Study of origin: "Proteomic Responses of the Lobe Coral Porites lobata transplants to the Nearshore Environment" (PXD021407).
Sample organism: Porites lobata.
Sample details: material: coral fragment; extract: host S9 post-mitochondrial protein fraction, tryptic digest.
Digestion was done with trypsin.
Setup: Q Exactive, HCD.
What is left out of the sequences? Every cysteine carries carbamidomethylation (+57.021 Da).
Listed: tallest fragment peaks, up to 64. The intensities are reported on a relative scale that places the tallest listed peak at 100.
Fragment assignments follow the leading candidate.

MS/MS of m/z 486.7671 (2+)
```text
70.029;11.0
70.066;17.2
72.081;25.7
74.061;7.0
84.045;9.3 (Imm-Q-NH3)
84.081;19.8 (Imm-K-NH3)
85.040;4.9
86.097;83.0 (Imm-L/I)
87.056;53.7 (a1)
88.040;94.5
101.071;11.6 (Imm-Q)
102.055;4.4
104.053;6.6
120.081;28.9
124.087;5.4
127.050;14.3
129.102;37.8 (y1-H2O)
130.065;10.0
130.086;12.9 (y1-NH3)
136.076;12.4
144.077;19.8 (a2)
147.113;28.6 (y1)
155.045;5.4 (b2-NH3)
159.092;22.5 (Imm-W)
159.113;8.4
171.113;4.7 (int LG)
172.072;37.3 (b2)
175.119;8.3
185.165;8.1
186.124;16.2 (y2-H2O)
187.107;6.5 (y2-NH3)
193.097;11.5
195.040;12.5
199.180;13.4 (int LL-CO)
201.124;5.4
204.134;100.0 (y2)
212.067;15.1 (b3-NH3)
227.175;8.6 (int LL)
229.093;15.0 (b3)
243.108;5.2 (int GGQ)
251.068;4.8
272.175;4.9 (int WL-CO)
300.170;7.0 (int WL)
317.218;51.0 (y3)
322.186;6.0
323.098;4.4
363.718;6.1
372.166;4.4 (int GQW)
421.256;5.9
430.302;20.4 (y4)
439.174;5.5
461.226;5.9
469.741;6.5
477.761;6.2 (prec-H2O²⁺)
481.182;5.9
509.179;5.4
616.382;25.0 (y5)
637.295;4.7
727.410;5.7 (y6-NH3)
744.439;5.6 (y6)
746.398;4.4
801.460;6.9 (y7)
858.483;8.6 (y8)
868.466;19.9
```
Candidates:
  NGGQWLLGK, probability 0.99
Modifications: none
Theoretical neutral mass: 971.5189 Da
Explained intensity: 64%
Cleavages seen: 8 of 8
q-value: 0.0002
Precursor neutral mass: 971.520 Da
Stretches of unproven order: none